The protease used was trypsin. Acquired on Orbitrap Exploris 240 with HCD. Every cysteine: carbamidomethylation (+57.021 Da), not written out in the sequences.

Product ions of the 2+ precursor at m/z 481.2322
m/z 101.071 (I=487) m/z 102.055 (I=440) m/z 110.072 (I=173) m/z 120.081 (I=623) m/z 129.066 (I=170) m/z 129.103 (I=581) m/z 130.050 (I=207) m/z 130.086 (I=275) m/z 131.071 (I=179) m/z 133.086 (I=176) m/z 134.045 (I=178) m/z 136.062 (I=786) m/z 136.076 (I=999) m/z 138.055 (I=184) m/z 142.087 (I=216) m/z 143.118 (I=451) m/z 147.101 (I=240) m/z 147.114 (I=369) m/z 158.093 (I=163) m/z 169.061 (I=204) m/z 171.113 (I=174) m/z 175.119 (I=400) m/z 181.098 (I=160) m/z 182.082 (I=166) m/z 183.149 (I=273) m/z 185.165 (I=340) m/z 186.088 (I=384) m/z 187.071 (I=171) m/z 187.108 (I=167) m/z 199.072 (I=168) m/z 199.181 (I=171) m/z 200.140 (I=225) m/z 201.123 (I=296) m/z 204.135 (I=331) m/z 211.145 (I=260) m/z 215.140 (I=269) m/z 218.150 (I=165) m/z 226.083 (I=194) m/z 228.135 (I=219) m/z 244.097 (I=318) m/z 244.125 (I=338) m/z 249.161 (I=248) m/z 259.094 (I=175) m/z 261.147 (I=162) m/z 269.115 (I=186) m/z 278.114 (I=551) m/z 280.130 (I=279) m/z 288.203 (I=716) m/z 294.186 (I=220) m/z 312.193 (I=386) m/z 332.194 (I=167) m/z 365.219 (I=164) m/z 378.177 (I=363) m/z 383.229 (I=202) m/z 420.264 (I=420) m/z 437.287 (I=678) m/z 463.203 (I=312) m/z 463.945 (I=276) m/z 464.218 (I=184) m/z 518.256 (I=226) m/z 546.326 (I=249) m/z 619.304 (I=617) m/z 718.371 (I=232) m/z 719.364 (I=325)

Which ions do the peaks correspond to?
- a1, 102.055
- y1-NH3, 158.093
- y1, 175.119
- b2-H2O, 226.083
- y2, 288.203
- y4, 518.256
- y5, 619.304
- y6, 718.371

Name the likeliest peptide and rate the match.
ENVTDDLR [99%]

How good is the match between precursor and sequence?
Taking 481.2329 as the calculated m/z, the error equals -1.4 ppm.

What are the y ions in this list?
y1, y2, y4, y5 and y6.

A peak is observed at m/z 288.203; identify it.
For m/z 288.203, the assignment is y2: the last 2 residues (LR), charge 1+.